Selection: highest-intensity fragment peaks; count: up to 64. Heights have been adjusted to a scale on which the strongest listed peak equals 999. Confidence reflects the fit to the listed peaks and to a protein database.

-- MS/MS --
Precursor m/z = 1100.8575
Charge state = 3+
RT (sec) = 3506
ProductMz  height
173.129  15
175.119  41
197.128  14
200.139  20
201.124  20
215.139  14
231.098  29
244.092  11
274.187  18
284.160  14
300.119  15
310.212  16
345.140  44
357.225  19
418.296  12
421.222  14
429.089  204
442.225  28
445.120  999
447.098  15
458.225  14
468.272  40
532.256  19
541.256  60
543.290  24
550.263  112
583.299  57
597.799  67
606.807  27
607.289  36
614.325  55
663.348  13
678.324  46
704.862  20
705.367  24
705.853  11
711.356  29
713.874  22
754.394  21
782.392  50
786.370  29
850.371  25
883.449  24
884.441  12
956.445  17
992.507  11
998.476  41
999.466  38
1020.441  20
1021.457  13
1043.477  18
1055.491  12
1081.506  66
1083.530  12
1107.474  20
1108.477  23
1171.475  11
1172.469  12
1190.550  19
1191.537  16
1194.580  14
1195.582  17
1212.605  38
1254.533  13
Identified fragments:
  175.119 y1
  244.092 GDA internal
  274.187 y2
  345.140 TEN internal
  357.225 y3-CH4SO
  421.222 y3
  458.225 TENI internal
  468.272 b1
  532.256 y4-H2O
  543.290 y5-CH4SO
  550.263 y4
  583.299 b2
  607.289 y5
  614.325 y6-CH4SO
  678.324 y6
  711.356 b3
  754.394 a4
  782.392 b4
  786.370 y8-CH4SO
  850.371 y8
  883.449 b5
  884.441 b5 isotope
  998.476 b6
  999.466 b6 isotope
  1020.441 y10-CH4SO
  1021.457 y10-CH4SO isotope
  1081.506 b7-H2O
  1107.474 y11-CH4SO
  1108.477 y11-CH4SO isotope
  1171.475 y11
  1172.469 y11 isotope
  1194.580 b8-H2O
  1195.582 b8-NH3
  1212.605 b8
  1254.533 y12-CH4SO
Assignment: [iTRAQ8plex]-YDQATDTILTVTENIFSSM[Oxidation]GDAGEM[Oxidation]VR
Certainty: firm
Also possible: none found
PTMs: an iTRAQ 8-plex tag on the N-terminus, oxidation on M19 and oxidation on M25; Formula: C132[13C]7H222N35[15N]O52S2; Mass error: +0.8 ppm; Explained intensity: 38%; Bond coverage: 15 of 26; Precursor neutral mass: 3299.551 Da; Residues the ladder does not order: T7-I8, L9-F16, S17-M19, G20-D21

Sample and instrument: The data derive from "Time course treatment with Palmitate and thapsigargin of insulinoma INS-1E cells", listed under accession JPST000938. This sample is of Rattus rattus origin. Sample details: material: INS-1E insulinoma cells; strain: INS-1E. The peptides result from digestion with trypsin. Fragment spectra were generated by HCD and measured on LTQ Orbitrap Velos.